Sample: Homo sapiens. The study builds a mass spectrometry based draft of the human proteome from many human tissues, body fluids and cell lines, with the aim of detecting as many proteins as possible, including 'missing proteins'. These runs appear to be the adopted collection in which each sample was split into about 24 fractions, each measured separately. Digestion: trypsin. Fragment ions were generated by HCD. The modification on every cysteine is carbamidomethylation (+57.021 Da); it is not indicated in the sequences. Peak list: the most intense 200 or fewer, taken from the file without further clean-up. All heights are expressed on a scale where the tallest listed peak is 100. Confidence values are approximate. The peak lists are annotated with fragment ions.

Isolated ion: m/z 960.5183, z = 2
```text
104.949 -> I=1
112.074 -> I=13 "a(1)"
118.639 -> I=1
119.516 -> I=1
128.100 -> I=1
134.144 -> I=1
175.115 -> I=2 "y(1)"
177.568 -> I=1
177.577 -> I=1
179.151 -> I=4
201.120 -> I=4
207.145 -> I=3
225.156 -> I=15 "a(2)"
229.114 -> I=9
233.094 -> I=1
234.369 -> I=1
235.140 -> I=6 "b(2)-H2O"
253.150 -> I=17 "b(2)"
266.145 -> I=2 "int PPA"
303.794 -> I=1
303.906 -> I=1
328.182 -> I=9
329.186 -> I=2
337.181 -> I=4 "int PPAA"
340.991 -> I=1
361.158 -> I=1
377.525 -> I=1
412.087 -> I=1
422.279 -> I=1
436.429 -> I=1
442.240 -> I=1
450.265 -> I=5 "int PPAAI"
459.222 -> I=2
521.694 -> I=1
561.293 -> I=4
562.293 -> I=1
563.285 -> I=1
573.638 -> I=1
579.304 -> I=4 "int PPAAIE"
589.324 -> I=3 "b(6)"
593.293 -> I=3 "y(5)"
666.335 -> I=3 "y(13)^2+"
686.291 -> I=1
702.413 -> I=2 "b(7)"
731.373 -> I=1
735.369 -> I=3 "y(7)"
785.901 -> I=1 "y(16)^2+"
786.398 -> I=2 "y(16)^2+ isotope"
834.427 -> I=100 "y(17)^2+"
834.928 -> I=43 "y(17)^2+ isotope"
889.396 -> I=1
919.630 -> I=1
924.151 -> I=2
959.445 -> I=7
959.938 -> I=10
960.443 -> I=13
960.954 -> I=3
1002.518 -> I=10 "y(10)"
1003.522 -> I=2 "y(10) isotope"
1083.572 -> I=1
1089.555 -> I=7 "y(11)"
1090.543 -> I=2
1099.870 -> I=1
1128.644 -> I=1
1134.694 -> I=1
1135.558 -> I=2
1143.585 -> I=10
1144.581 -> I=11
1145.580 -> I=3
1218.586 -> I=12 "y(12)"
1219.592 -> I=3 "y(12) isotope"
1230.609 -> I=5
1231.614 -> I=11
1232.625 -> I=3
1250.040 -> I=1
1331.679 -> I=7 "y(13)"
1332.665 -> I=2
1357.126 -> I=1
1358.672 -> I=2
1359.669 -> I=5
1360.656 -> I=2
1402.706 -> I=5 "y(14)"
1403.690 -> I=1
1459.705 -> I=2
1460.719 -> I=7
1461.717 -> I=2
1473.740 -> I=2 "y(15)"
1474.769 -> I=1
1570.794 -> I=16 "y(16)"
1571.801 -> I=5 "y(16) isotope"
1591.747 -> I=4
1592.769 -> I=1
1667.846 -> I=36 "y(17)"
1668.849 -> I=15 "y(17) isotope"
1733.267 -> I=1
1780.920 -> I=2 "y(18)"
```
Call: (ac)-PLPPAAIESPAVAAPAYSR - secure
Monoisotopic mass: 1919.0153 Da; Mass error: +3.5 ppm; Protein: Heat shock protein beta-1 (HSPB1, P04792); Protein's organism: Homo sapiens; Precursor neutral mass: 1919.022 Da; Order taken from the database: P10-V12, P15-S18